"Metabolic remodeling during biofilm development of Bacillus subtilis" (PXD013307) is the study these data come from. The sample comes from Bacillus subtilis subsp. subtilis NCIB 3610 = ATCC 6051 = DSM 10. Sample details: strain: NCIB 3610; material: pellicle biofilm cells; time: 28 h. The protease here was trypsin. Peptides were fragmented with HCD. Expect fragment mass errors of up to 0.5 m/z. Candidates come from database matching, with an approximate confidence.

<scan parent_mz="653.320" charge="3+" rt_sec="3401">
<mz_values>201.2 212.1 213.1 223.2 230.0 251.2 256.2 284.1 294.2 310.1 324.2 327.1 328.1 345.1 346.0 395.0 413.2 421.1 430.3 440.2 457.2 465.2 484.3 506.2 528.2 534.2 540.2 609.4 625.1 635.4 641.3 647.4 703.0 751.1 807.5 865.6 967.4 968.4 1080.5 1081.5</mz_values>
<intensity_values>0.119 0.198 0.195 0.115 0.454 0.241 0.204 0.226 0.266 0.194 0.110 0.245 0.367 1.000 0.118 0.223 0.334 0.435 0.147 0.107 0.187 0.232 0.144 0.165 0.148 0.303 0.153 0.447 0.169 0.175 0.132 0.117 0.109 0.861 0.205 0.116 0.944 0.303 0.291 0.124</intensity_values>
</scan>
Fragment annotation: b2-H2O at 212.1; b2 at 230.0; y2 at 294.2; b3-H2O at 327.1; b3-NH3 at 328.1; b3 at 345.1; y3 at 457.2; y8++ at 484.3; y4 at 528.2; y10++ at 609.4; y5 at 641.3; prec-H2O+++ at 647.4; y12++ at 751.1; y13++ at 807.5; y8 at 967.4; y8 13C at 968.4; y9 at 1080.5; y9 13C at 1081.5
Proposed peptide: DNDLPWHLPNDLAYFK [99%]
Modifications: none; Elemental formula: C92H128N22O26; Matched intensity: 61%; Bond coverage: 10 of 15; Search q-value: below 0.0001; Protein match: Dihydrofolate reductase (dfrA, P11045); Residues: 17-32; Taxon: Bacillus subtilis; Measured neutral mass: 1956.938 Da; Order not shown by the fragments: D1-N2, P5-W6, P9-D11, F15-K16